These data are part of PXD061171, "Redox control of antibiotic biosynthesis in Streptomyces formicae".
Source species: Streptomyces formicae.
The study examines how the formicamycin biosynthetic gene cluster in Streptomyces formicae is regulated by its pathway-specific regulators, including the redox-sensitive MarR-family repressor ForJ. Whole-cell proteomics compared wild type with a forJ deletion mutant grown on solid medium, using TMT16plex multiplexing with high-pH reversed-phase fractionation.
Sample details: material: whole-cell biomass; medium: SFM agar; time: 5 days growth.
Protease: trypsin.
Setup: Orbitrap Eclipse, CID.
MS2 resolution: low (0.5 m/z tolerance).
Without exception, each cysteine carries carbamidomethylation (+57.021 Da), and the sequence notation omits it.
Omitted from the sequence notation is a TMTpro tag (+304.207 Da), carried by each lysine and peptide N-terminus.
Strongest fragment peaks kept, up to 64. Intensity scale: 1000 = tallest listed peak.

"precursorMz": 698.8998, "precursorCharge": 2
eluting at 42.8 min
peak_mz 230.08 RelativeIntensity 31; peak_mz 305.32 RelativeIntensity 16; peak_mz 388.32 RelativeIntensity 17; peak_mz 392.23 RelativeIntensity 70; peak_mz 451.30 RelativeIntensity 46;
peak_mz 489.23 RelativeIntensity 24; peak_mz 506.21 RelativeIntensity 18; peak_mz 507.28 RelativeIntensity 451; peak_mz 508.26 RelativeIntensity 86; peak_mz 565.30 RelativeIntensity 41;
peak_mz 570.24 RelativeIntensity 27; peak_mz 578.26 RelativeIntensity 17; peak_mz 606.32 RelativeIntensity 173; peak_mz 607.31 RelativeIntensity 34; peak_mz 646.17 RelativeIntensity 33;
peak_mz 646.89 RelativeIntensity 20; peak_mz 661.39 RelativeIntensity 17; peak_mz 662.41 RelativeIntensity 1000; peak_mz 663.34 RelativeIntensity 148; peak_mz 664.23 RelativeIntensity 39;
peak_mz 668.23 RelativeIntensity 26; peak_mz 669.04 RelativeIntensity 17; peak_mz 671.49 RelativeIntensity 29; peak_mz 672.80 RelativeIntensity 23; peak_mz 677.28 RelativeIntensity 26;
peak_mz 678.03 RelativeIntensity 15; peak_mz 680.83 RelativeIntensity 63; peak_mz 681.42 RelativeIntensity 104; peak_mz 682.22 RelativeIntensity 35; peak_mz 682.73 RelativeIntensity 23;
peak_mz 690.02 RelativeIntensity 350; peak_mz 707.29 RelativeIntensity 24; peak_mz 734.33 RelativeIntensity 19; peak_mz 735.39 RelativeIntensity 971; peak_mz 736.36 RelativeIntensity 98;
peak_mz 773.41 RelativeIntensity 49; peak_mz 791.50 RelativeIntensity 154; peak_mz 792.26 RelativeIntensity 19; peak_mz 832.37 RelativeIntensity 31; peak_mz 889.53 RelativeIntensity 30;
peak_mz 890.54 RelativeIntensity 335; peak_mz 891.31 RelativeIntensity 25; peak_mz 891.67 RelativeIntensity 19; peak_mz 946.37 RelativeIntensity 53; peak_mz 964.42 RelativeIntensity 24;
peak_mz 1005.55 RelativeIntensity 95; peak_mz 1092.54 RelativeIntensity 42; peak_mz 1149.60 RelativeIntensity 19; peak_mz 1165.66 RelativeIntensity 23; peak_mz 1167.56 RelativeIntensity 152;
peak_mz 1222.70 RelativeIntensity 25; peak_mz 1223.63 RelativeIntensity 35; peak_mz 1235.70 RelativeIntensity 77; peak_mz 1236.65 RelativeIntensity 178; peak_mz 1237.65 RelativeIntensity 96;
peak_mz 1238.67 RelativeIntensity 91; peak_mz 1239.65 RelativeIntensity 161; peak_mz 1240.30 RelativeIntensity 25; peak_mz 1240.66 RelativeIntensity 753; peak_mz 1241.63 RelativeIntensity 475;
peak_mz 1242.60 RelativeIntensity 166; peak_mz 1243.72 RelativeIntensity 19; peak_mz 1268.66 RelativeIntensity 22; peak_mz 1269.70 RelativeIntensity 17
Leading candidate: SDVEPGGK, probability 0.99
Mods: only the fixed ones | Molecular formula: C48[13C]14H103N11[15N]4O20 | Precursor mass error: -0.3 ppm | Intensity explained: 57% | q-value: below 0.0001 | Residues the ladder does not order: none
Identified fragments:
mz,ion
392.23,b1
451.30,y1
489.23,b2-H2O
507.28,b2
565.30,y3
606.32,b3
607.31,b3 isotope
662.41,y4
663.34,y4 isotope
690.02,precursor-H2O²⁺
707.29,a4
735.39,b4
736.36,b4 isotope
773.41,y5-H2O
791.50,y5
832.37,b5
889.53,b6
890.54,y6
946.37,b7
1005.55,y7